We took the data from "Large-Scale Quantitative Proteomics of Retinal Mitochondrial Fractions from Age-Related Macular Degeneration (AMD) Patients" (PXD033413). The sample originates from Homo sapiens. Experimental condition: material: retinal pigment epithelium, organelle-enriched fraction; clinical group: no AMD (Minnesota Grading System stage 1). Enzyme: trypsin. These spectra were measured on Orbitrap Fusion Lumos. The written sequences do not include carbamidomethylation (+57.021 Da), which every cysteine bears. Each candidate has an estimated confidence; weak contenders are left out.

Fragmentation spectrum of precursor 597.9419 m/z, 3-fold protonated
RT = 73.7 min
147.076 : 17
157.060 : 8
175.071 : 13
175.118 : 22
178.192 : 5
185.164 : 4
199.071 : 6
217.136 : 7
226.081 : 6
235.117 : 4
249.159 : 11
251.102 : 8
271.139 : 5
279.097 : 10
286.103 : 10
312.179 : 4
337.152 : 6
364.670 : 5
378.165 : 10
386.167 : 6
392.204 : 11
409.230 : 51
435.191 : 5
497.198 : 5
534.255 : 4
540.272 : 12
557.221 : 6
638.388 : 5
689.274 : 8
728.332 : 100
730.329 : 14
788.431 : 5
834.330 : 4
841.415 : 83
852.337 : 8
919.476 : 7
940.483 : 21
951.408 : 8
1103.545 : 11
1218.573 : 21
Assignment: SSENGVDYVIMGMPHR
P(correct): 0.99
Next best: n/a
PTMs: none | Mass error: -2.3 ppm | Share of listed intensity explained: 84% | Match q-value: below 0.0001 | Species: Homo sapiens
Interpreted peaks: y6 at 728.332 | y7 at 841.415 | y3 at 409.230 | y1 at 175.118 | y8 at 940.483 | y10 at 1218.573 | a2 at 147.076 | b2 at 175.071 | y4 at 540.272 | y9 at 1103.545 | y3-NH3 at 392.204 | int. VDY at 378.165 | b3-H2O at 286.103 | int. DY at 279.097 | b2-H2O at 157.060 | b7 at 689.274 | int. DY-CO at 251.102 | b9 at 951.408 | b8 at 852.337 | int. NGVD at 386.167 | b6-NH3 at 557.221 | y6 2+ at 364.670 | int. NGV at 271.139 | int. PH at 235.117 | y2 at 312.179 | b8-H2O at 834.330